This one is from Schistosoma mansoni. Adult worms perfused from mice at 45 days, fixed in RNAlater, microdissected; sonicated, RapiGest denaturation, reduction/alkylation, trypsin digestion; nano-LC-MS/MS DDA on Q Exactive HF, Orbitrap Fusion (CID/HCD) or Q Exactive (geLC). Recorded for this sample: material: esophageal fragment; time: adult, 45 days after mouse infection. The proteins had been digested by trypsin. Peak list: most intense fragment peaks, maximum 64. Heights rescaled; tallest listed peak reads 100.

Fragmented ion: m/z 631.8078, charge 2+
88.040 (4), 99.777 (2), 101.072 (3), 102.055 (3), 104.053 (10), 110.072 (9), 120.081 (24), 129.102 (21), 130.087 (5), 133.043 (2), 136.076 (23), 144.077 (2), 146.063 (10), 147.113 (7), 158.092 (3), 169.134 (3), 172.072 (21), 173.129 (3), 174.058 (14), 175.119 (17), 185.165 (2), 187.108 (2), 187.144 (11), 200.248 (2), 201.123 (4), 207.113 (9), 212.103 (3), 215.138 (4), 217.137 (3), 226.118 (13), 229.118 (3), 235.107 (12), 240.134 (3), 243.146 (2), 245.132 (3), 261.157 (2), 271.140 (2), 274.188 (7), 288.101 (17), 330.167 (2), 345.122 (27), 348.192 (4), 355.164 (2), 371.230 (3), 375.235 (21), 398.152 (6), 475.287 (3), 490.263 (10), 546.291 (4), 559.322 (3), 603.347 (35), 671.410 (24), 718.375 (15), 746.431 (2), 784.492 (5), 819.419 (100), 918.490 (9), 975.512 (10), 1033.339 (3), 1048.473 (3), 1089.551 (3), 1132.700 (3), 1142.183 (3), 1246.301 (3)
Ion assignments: 175.119 = y1 +R | 375.235 = y3 +SL | 490.263 = y4 +D | 603.347 = y5 +I | 718.375 = y6 +D | 819.419 = y7 +T | 918.490 = y8 +V | 975.512 = y9 +G | 1089.551 = y10 +N | 174.058 = b1 +[Acetyl]-M | 288.101 = b2 +N | 345.122 = b3 +G | 158.092 = y1-NH3 | 146.063 = a1 | 144.077 = internal NG-CO | 172.072 = internal NG | 173.129 = internal VT-CO | 201.123 = internal VT | 229.118 = internal DI | 271.140 = internal NGV | 330.167 = internal TDI | 88.040 = immonium D | 104.053 = immonium M
Peptide matches:
  [Acetyl]-MNGVTDIDSLR (99%)
Intensity explained: 58%; Backbone bonds with an ion: 9 of 10; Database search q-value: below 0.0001; Taxon: Schistosoma mansoni; Residues the ladder does not order: S9-L10
Another precursor seems to contribute: YALMLPVTLNK/2 at m/z 631.86, with 147.113 = y1 | 235.107 = b2 | 261.157 = y2 | 348.192 = b3 | 475.287 = y4 | 671.410 = y6 | 784.492 = y7